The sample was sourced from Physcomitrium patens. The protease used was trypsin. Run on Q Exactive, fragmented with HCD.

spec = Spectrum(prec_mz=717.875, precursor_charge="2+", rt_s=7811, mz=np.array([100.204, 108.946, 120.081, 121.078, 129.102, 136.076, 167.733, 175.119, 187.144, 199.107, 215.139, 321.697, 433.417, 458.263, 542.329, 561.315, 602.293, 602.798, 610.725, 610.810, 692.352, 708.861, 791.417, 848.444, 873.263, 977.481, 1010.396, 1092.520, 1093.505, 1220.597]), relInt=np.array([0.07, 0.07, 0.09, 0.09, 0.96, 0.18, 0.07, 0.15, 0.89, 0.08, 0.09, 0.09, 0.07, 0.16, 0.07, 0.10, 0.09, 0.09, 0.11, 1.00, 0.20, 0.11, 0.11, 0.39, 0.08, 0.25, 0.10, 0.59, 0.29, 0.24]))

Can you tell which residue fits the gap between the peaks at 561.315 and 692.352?
Gap 131.037: methionine (M), residue mass 131.040.

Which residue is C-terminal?
It is arginine (R).

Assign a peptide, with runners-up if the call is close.
TIKDEGVMSLWR [99%]

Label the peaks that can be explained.
mz,ion
175.119,y1
187.144,a2
215.139,b2
458.263,b4
561.315,y4
602.293,y10-NH3++
602.798,y10-NH3++ 13C
610.810,y10++
692.352,y5
708.861,precursor-H2O++
791.417,y6
848.444,y7
977.481,y8
1092.520,y9
1220.597,y10

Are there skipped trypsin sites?
1, namely after K3.

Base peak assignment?
Identity of m/z 610.810: y10++ - the last 10 residues (KDEGVMSLWR), charge 2+.

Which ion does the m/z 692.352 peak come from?
Peak at m/z 692.352, assigned y5: the last 5 residues (MSLWR), charge 1+.

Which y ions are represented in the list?
y1, y4, y5, y6, y7, y8, y9 and y10.